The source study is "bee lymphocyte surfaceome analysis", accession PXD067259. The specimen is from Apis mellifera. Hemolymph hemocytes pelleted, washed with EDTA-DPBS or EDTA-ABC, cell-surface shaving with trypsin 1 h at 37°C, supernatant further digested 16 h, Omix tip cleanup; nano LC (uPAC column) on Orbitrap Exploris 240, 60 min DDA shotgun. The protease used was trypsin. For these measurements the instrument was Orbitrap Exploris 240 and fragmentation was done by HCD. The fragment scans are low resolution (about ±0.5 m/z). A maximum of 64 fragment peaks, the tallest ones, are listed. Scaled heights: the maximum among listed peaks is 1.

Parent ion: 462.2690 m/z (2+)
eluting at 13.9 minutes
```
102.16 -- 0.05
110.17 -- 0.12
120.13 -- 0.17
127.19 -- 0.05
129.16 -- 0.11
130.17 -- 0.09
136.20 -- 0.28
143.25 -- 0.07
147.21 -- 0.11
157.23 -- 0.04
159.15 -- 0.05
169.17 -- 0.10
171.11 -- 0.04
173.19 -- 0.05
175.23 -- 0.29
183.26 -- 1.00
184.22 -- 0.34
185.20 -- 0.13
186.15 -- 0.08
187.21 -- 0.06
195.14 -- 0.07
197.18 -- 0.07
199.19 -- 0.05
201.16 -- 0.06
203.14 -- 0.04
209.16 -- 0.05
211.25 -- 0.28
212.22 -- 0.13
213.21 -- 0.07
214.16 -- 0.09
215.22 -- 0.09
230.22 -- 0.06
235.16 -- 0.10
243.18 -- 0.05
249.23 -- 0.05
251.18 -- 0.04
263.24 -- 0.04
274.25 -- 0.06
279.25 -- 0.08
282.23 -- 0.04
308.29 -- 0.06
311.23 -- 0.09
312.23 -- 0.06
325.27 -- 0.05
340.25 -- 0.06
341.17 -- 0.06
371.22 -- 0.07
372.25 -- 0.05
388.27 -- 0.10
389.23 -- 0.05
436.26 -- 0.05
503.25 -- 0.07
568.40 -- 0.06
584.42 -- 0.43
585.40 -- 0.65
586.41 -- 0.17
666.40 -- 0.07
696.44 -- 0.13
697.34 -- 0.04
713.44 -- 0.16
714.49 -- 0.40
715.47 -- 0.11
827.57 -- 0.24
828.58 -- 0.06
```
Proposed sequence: PIEPVNVR - 98%
Chemical formula: C41H70N12O12
Calculated monoisotopic mass: 922.5236 Da
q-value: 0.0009
Protein match: Heterogeneous nuclear ribonucleoprotein H (727106, A0A7M7H0R9)
Precursor neutral mass: 922.523 Da
Marked peaks:
m/z 175.23: y1
m/z 274.25: y2
m/z 388.27: y3
m/z 584.42: y5
m/z 713.44: y6
m/z 211.25: b2
m/z 340.25: b3
m/z 157.23: y1-18
m/z 371.22: y3-17
m/z 696.44: y6-17
m/z 183.26: a2
m/z 697.34: y6-17 isotope